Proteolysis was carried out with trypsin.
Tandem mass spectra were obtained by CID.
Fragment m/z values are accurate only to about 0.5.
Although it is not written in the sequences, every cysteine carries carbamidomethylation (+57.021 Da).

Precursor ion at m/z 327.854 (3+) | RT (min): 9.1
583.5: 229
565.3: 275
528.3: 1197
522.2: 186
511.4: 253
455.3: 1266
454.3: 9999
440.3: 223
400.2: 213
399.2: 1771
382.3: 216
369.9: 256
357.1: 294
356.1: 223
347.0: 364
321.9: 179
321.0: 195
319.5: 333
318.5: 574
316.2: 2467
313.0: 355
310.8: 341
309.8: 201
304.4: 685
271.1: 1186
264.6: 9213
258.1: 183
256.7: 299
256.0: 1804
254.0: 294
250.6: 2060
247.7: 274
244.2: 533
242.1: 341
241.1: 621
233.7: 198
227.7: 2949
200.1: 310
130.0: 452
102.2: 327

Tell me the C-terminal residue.
K = lysine.

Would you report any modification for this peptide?
No, nothing to report.

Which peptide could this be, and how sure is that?
RNQEPLPK - 0.99

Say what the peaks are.
b(3)^2 (200.1); y(4)^2 (227.7); y(2) (244.2); b(4)-H2O^2 or b(4)-NH3^2 (256.0); b(4)^2 (264.6); b(2) (271.1); y(6)^2 (356.1); b(3) (399.2); b(3)+i (400.2); y(4) (454.3); y(4)+i (455.3); b(4) (528.3); y(5)-H2O (565.3); y(5) (583.5)

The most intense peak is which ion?
Identity of m/z 454.3: y(4) - the last 4 residues (PLPK), charge 1+.